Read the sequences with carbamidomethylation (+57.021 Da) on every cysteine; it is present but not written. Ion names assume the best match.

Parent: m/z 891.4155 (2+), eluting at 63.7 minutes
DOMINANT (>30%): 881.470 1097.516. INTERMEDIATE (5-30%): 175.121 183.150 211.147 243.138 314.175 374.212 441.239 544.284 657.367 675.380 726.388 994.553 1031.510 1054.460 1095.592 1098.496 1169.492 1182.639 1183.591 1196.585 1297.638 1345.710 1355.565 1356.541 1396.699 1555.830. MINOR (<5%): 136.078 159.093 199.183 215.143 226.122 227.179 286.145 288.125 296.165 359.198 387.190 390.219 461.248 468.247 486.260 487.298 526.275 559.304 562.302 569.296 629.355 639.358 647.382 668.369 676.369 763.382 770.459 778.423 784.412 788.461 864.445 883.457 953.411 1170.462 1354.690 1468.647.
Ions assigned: 175.121: y1 +R | 953.411: y8 | 1054.460: y9 +T | 1169.492: y10 +D | 1355.565: y11 +W | 1468.647: y12 +L | 243.138: b2 +EL | 314.175: b3 +A | 296.165: b3-H2O | 1196.585: b11-H2O | 215.143: a2 | 136.078: Imm-Y | 159.093: Imm-W
Shortlist:
  ELALWDTAGQEDYDR (prob. 99%)
Elemental formula: C77H112N20O29; Intensity explained: 16%; Bond coverage: 7 of 14; Stretches of unproven order: E1-L2, A8-D14

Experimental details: Species sampled: Homo sapiens. Conditions of this sample: strain: HK-2; material: cells. The protease used was trypsin. The measurements used Q Exactive as the mass spectrometer and HCD for fragmentation.